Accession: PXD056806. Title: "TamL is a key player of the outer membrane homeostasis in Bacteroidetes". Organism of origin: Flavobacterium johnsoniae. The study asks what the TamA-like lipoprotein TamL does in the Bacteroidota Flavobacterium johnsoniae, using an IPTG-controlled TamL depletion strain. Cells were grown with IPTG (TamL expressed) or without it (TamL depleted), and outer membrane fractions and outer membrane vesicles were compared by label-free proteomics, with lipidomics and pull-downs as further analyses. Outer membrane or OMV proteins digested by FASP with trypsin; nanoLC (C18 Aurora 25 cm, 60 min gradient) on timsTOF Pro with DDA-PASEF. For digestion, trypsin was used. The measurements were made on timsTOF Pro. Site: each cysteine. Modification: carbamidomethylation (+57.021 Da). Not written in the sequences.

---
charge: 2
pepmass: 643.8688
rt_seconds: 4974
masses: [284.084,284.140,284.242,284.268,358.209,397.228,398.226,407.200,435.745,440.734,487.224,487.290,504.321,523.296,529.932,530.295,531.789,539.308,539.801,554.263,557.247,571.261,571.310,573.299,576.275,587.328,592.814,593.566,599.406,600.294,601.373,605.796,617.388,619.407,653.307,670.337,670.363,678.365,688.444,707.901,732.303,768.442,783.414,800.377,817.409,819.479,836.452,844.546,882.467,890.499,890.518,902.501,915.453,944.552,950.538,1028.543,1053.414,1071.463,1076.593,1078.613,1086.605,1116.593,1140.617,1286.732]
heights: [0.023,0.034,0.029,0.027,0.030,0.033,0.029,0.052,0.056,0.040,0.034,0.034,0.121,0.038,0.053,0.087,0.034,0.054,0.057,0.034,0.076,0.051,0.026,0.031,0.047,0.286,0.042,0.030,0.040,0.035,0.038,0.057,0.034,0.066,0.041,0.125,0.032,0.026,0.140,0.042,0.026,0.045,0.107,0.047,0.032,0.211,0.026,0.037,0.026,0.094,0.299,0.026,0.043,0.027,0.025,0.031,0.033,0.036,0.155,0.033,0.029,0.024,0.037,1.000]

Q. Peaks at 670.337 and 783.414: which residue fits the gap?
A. A gap of 113.077 fits leucine or isoleucine (L/I), residue mass 113.084.

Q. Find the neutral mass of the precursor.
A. The neutral mass is 1285.723 Da, from (m/z − 1.00728) × 2.

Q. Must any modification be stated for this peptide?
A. No reportable modification.

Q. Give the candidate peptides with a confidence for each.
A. LPWAMAIPFLK
Probability: 99%

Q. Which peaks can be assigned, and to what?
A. 397.228: b3; 487.290: y4-NH3; 504.321: y4; 530.295: y9-NH3++; 587.328: y10++; 670.337: b6; 688.444: y6; 783.414: b7; 819.479: y7; 890.518: y8; 1076.593: y9; 1140.617: b10; 1286.732: precursor

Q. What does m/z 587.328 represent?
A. The peak at m/z 587.328 is y10++: the last 10 residues (PWAMAIPFLK), charge 2+.

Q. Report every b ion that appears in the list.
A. b3, b6, b7 and b10.

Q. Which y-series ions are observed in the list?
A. y4, y6, y7, y8, y9 and y10.

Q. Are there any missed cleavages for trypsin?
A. None.